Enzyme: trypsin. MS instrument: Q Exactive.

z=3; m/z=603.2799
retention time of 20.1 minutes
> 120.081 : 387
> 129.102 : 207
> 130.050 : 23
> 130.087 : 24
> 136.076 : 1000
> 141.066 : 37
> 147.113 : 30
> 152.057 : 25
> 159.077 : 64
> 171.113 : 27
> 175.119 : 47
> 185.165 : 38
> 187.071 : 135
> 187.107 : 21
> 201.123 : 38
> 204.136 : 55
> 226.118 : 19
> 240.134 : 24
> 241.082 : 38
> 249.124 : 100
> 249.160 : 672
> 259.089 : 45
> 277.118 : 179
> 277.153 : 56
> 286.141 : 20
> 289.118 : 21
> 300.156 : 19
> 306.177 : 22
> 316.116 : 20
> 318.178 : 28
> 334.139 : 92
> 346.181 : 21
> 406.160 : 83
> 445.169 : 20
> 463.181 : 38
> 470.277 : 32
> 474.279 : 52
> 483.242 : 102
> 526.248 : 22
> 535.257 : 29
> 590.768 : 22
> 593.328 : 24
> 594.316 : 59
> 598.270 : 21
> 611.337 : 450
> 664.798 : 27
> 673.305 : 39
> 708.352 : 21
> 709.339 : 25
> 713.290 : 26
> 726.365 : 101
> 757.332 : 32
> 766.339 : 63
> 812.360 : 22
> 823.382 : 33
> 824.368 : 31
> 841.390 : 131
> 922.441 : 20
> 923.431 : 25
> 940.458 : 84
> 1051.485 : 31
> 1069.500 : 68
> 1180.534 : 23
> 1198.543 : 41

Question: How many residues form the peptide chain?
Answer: It has 15 residues.

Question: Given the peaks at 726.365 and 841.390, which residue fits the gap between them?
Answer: Observed difference: 115.025. Matching residue: aspartate (D). Residue mass: 115.027.

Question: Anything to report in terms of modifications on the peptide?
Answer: Negative.

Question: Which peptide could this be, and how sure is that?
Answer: {"YIGEFEEVDDHRNGK": 0.99}

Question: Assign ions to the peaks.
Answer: imm(F) at 120.081 | y1-H2O at 129.102 | y1-NH3 at 130.087 | imm(Y) at 136.076 | y1 at 147.113 | int(GE-CO) at 159.077 | int(IG) at 171.113 | int(GE) at 187.071 | y2-NH3 at 187.107 | y2 at 204.136 | int(EF-CO) at 249.124 | a2 at 249.160 | int(EF) at 277.118 | b2 at 277.153 | int(IGE) at 300.156 | y5++ at 306.177 | y3 at 318.178 | int(GEF) at 334.139 | int(EFE) at 406.160 | int(GEFE) at 463.181 | y4 at 474.279 | y9-H2O++ at 526.248 | y9++ at 535.257 | y10-H2O++ at 590.768 | y5-NH3 at 594.316 | y5 at 611.337 | y11-NH3++ at 664.798 | y11++ at 673.305 | y6-H2O at 708.352 | y6-NH3 at 709.339 | y6 at 726.365 | y13-H2O++ at 757.332 | y13++ at 766.339 | y7-H2O at 823.382 | y7-NH3 at 824.368 | y7 at 841.390 | y8-H2O at 922.441 | y8-NH3 at 923.431 | y8 at 940.458 | y9-H2O at 1051.485 | y9 at 1069.500 | y10-H2O at 1180.534 | y10 at 1198.543